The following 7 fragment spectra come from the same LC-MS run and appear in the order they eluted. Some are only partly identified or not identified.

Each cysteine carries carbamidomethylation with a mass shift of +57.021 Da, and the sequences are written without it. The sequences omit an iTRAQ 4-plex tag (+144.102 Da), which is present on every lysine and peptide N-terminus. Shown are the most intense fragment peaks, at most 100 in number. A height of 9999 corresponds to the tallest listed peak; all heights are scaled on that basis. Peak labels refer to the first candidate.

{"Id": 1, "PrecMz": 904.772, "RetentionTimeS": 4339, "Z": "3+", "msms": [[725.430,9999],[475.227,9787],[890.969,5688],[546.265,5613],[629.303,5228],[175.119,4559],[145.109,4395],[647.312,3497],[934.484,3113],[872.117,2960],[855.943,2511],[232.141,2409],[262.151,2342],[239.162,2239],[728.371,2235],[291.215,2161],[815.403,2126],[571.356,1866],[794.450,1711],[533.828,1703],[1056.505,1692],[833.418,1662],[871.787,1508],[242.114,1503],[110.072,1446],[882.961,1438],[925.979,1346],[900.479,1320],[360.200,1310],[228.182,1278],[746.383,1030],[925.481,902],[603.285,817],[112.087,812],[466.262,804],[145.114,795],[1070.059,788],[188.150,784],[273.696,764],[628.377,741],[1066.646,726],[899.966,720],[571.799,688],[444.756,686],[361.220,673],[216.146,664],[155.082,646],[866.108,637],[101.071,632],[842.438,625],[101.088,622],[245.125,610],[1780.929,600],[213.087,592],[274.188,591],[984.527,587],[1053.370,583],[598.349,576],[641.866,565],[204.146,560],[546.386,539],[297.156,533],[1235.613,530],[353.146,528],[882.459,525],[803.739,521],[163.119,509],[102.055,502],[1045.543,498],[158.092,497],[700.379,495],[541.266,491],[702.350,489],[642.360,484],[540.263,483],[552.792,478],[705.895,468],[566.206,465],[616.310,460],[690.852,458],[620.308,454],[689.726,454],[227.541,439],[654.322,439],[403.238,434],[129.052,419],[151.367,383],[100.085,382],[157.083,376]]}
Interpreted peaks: y1 = 175.119, y2 = 262.151, y3 = 361.220, y5 = 571.356, y6 = 628.377, y7 = 725.430, y11(2+) = 690.852, b1 = 232.141, b2 = 360.200, b3 = 475.227, b4 = 546.265, b5 = 647.312, b6 = 746.383, b7 = 833.418, y1-NH3 = 158.092, y2-NH3 = 245.125, y8-H3PO4 = 794.450, y9-H3PO4 = 1066.646, y9-H3PO4(2+) = 533.828, y10-H3PO4(2+) = 598.349, y11-H3PO4(2+) = 641.866, y12-H3PO4(2+) = 705.895, y15-H3PO4(2+) = 842.438, y16-H3PO4 = 1780.929, y16-H3PO4(2+) = 890.969, y17-H3PO4(2+) = 934.484, y20-H3PO4(2+) = 1070.059, b5-H2O = 629.303, b6-H2O = 728.371, b7-H2O = 815.403, b10-H2O = 1056.505, a1 = 204.146, p-H3PO4(3+) = 871.787, internal PG = 155.082, internal SPG = 242.114, immonium Q = 101.071, immonium E = 102.055, immonium R-NH3 = 112.087, tag ion = 145.109, p-H3PO4(3+)+i = 872.117
Top hit: SQDATVSPGSEQSEKS[Phospho]PGPIVSR at M+1, near certain, 99%

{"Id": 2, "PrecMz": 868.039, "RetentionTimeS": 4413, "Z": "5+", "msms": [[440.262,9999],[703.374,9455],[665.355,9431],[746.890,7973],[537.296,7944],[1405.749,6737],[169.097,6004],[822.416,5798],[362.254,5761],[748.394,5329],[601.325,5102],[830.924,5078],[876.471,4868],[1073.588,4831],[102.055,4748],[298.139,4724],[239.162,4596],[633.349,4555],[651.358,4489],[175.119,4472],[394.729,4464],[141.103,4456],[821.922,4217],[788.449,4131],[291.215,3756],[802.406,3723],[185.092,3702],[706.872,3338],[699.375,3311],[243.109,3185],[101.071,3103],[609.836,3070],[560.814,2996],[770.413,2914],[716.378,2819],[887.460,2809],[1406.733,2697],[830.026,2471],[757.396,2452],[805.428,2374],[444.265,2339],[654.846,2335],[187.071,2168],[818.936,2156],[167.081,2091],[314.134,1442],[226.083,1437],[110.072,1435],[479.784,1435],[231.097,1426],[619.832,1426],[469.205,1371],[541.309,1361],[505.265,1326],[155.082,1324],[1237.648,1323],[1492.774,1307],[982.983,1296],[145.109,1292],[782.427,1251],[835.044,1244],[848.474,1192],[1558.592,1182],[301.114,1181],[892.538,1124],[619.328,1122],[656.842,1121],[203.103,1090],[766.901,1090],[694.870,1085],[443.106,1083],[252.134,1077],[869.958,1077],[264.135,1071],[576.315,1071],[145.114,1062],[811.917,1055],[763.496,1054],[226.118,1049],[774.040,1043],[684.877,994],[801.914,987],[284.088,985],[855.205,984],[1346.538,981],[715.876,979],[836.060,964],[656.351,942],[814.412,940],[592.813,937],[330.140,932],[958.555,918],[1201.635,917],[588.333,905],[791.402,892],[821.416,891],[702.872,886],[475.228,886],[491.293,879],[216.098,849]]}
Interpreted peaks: y1 = 291.215, y2 = 362.254, y3 = 491.293, y4 = 763.496, y5 = 892.538, y8 = 1237.648, y8(2+) = 619.328, y9(2+) = 654.846, y10 = 1405.749, y10(2+) = 703.374, y11 = 1492.774, y11(2+) = 746.890, y15(2+) = 982.983, b5 = 788.449, b5(2+) = 394.729, b6(2+) = 444.265, b7 = 958.555, b7(2+) = 479.784, b8 = 1073.588, b8(2+) = 537.296, b9 = 1201.635, b9(2+) = 601.325, b10(2+) = 665.355, b11(2+) = 715.876, b13(2+) = 830.924, b14(2+) = 887.460, y10-NH3(2+) = 694.870, y12-H2O(2+) = 801.914, y12-NH3(2+) = 802.406, b9-NH3(2+) = 592.813, b10-H2O(2+) = 656.351, b10-NH3(2+) = 656.842, b11-H2O(2+) = 706.872, b12-H2O(2+) = 757.396, b13-H2O(2+) = 821.922, b13-NH3(2+) = 822.416, internal PA-CO = 141.103, internal SP-H2O = 167.081, internal PA = 169.097, internal SP = 185.092, internal AD = 187.071, internal TT = 203.103, internal QS = 216.098, internal TE = 231.097, internal NQ = 243.109, internal PAE = 298.139, internal ENG = 301.114, internal NQS = 330.140, internal PAENG = 469.205, immonium Q = 101.071, immonium E = 102.055, tag ion = 145.109, y8(2+)+i = 619.832, b11(2+)+i = 716.378
Top hit: GKQADVADQQTTELPAENGETENQSPASEEEKEAK at M+1, toss-up, 55% or GKQADVADQQTTELPAEN[Deamidated]GETENQSPASEEEKEAK, toss-up, 40%
The 1 Da shift has two readings: isotope or deamidation.

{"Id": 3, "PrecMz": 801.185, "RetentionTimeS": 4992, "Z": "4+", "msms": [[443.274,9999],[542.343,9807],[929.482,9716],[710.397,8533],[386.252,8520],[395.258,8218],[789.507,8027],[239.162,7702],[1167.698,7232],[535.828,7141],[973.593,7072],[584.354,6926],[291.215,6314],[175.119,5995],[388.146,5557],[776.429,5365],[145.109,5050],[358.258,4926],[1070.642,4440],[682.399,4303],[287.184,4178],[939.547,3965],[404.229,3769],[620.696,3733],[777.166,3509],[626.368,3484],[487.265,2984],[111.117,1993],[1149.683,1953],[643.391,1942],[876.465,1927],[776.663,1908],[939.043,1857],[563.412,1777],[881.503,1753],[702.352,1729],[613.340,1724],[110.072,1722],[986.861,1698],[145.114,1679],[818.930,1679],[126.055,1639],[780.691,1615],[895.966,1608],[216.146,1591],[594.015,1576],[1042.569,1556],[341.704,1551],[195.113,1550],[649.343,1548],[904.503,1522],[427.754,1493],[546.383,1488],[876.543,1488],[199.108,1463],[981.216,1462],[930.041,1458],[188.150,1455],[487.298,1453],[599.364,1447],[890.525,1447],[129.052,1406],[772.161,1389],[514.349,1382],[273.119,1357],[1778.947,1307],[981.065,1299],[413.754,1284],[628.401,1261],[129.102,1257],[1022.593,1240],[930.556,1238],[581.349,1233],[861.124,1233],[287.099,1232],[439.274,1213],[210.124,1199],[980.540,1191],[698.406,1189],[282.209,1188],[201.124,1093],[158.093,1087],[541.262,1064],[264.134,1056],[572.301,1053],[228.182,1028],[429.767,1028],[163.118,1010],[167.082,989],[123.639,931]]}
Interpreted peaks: y1 = 291.215, y2 = 563.412, y2(2+) = 282.209, y4 = 789.507, y4(2+) = 395.258, y5 = 876.543, y6 = 973.593, y6(2+) = 487.298, y7 = 1070.642, y7(2+) = 535.828, y8 = 1167.698, y8(2+) = 584.354, y12(2+) = 890.525, y12(3+) = 594.015, y13(2+) = 939.043, y13(3+) = 626.368, b1 = 216.146, b2 = 287.184, b3 = 386.252, b4 = 443.274, b5 = 542.343, b6 = 643.391, b9 = 929.482, b10 = 1042.569, y2-NH3 = 546.383, y5-H2O(2+) = 429.767, y8-H2O = 1149.683, y13-H2O(2+) = 930.041, b7-H2O = 682.399, a1 = 188.150, a3 = 358.258, a5 = 514.349, internal PP = 195.113, internal VT = 201.124, internal TGN = 273.119, internal GND = 287.099, internal TGND = 388.146, internal PPNK = 581.349, internal PNKE = 613.340, internal PPNKE = 710.397, tag ion = 145.109, y13(2+)+i = 939.547
Top hit: AAVGVTGNDITT[Phospho]PPNKEPPPSPEKK at M+1, very likely, 90% or AAVGVTGNDIT[Phospho]TPPNKEPPPSPEKK at M+1, long shot, 5%
Too few site-determining ions to place the modification firmly.

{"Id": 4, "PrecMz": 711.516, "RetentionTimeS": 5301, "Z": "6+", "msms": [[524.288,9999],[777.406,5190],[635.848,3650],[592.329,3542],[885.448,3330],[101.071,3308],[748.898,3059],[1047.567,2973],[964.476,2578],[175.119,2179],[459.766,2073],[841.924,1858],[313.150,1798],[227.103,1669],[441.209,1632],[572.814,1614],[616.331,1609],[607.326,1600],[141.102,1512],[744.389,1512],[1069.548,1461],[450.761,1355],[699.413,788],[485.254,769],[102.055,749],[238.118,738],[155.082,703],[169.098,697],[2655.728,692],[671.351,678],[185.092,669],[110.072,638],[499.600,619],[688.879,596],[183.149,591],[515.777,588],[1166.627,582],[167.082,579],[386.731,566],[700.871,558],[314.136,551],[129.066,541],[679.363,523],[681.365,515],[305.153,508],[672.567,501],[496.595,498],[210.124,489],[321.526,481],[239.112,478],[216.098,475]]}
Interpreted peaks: y1 = 175.119, y7 = 699.413, y12(2+) = 592.329, y13(2+) = 635.848, y15(2+) = 748.898, y15(3+) = 499.600, y16(2+) = 777.406, y17(2+) = 841.924, y18(2+) = 885.448, y20(2+) = 964.476, y22(2+) = 1069.548, b6(2+) = 459.766, b7 = 1047.567, b7(2+) = 524.288, b8(2+) = 572.814, b9(2+) = 616.331, b11(2+) = 744.389, y12-NH3 = 1166.627, b5-H2O(2+) = 386.731, b6-H2O(2+) = 450.761, b7-NH3(2+) = 515.777, b9-H2O(2+) = 607.326, b10-H2O(2+) = 671.351, internal GA = 129.066, internal PA-CO = 141.102, internal GP = 155.082, internal PS-H2O = 167.082, internal PA = 169.098, internal PS = 185.092, internal SQ = 216.098, internal EP = 227.103, internal PSQ = 313.150, internal EPS = 314.136, internal PSQQ = 441.209, immonium Q = 101.071, immonium E = 102.055
Top hit: KANSTQEPSQQPASSGAS[Phospho]PLSASEGPESPGSSRPSVAGLR at M+2, likely, 65% or KANSTQEPSQQPAS[Phospho]SGASPLSASEGPESPGSSRPSVAGLR at M+2, long shot, 10% or KANSTQEPSQQPASS[Phospho]GASPLSASEGPESPGSSRPSVAGLR at M+2, long shot, 10%
Too few site-determining ions to place the modification firmly.

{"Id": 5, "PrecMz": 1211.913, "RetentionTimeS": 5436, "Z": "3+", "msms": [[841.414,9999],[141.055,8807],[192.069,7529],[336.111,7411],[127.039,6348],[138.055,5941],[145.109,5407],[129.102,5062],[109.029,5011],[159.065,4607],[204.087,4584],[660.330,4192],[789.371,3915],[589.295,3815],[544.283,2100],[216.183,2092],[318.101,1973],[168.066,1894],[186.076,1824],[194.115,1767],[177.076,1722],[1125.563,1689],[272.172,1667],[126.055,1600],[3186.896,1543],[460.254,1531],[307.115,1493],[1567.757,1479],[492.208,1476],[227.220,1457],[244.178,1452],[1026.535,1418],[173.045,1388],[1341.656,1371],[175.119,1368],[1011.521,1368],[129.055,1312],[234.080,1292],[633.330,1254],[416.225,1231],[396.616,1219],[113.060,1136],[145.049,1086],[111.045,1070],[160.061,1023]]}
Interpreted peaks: y1 = 175.119, y2 = 272.172, y4 = 416.225, y5 = 544.283, y8 = 841.414, y10 = 1011.521, y11 = 1125.563, y15 = 1567.757, b1 = 244.178, b3 = 460.254, b4 = 589.295, b5 = 660.330, b6 = 789.371, a1 = 216.183, tag ion = 145.109
Top hit: VSEEAESQQWDTSKGDQVSQNGLPAEQGSPR at M+1, toss-up, 55% or VSEEAESQQWDTSKGDQVSQ[Deamidated]NGLPAEQGSPR, long shot, 15% or VSEEAESQQWDTSKGDQVSQN[Deamidated]GLPAEQGSPR, long shot, 10%
The 1 Da shift has two readings: isotope or deamidation.

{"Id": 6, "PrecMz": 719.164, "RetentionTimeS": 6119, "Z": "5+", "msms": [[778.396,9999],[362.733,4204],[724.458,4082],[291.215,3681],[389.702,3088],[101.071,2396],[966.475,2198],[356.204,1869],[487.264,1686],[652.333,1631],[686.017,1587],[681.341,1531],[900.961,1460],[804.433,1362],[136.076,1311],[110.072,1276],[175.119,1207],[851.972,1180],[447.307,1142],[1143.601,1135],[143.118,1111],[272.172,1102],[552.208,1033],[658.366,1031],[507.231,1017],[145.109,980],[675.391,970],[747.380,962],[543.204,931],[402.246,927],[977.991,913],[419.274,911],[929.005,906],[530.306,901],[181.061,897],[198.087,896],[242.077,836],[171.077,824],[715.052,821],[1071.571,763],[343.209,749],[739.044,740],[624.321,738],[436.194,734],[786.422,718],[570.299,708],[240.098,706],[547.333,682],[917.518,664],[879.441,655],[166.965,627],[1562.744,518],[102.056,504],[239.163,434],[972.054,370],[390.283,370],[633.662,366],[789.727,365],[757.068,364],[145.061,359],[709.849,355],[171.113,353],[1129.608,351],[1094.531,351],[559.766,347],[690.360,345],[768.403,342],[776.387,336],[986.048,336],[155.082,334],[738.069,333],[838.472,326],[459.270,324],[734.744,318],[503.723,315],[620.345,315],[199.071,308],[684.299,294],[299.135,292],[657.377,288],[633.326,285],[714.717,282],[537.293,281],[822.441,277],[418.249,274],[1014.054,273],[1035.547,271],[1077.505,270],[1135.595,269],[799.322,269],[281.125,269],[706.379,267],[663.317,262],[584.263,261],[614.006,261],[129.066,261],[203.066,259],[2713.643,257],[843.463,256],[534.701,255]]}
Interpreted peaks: y1 = 175.119, y2 = 272.172, y3 = 343.209, y5 = 537.293, y6 = 624.321, y7 = 681.341, y8 = 778.396, y8(2+) = 389.702, y9 = 879.441, y10 = 966.475, y11 = 1094.531, b5 = 822.441, b14(2+) = 900.961, b15(3+) = 633.326, b16(2+) = 977.991, b16(3+) = 652.333, b19(3+) = 747.380, b20(3+) = 776.387, y11-NH3 = 1077.505, b5-H3PO4 = 724.458, b5-H2O = 804.433, b5-H3PO4(2+) = 362.733, b10-H2O(2+) = 620.345, b14-H3PO4(2+) = 851.972, b16-H3PO4(2+) = 929.005, b18-H3PO4(2+) = 1014.054, b19-H3PO4(2+) = 1071.571, b21-H3PO4(2+) = 1143.601, internal AG = 129.066, internal GL-CO = 143.118, internal SG = 145.061, internal PG = 155.082, internal GL = 171.113, internal DS = 203.066, internal PGSG = 299.135, internal PGSGH = 436.194, internal PGSGHA = 507.231, immonium Q = 101.071, immonium E = 102.056, immonium H = 110.072, tag ion = 145.109, b15(3+)+i = 633.662
Top hit: LLRQS[Phospho]PPLAGREEEPGLGDSGIQSTPGSGHAPR at M+1, near certain, 99%

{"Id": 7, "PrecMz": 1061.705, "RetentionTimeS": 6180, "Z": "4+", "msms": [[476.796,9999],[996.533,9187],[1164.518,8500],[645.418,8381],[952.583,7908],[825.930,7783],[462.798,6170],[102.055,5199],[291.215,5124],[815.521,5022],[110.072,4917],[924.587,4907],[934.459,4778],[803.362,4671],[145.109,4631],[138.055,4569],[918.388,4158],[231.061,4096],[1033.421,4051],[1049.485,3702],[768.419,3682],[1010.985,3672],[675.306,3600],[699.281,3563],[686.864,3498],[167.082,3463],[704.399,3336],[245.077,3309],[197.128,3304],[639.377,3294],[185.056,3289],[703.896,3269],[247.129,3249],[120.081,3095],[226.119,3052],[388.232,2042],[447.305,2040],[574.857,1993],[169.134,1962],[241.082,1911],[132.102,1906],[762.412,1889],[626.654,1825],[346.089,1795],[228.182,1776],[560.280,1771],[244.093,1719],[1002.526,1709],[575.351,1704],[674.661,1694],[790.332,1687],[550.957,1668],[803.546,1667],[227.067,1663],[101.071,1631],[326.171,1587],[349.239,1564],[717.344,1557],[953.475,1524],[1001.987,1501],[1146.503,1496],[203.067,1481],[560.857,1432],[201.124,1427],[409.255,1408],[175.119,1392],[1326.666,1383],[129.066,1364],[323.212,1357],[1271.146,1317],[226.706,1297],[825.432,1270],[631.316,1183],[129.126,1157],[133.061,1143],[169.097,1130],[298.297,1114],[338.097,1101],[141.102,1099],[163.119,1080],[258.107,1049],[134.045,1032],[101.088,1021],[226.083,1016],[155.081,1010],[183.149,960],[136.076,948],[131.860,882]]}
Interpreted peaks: y1 = 132.102, y2 = 247.129, y5 = 762.412, y7 = 934.459, y8 = 1049.485, y9 = 1164.518, b3 = 645.418, b3(2+) = 323.212, b5 = 815.521, b6 = 952.583, b6(2+) = 476.796, b8(2+) = 574.857, b9(2+) = 639.377, b10(2+) = 703.896, b11(2+) = 768.419, b12(2+) = 825.930, b12(3+) = 550.957, y9-H2O = 1146.503, b15-H3PO4(2+) = 953.475, b16-H3PO4(2+) = 1010.985, a6 = 924.587, internal PVE = 326.171, internal DDD = 346.089, internal DGDK = 560.280, internal DKDQ = 631.316, internal PVEEED = 699.281, immonium Q = 101.071, immonium E = 102.055, immonium H = 110.072, tag ion = 145.109, b10(2+)+i = 704.399
Top hit: LKDLGHPVEEEDES[Phospho]GDQEDDDDEIDDGDKDQDI at M+2, very likely, 95%

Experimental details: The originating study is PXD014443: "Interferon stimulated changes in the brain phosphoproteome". Organism of origin: Mus musculus. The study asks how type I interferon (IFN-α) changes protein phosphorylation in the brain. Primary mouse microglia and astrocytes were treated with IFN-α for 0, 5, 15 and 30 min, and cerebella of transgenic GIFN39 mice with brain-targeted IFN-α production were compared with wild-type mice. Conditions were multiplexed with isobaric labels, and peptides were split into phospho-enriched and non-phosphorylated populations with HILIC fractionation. Conditions of this sample: material: primary astrocytes; extract: singly phosphorylated peptides; fraction: 2. The peptides come from proteins digested with trypsin. Mass spectrometer: Q Exactive.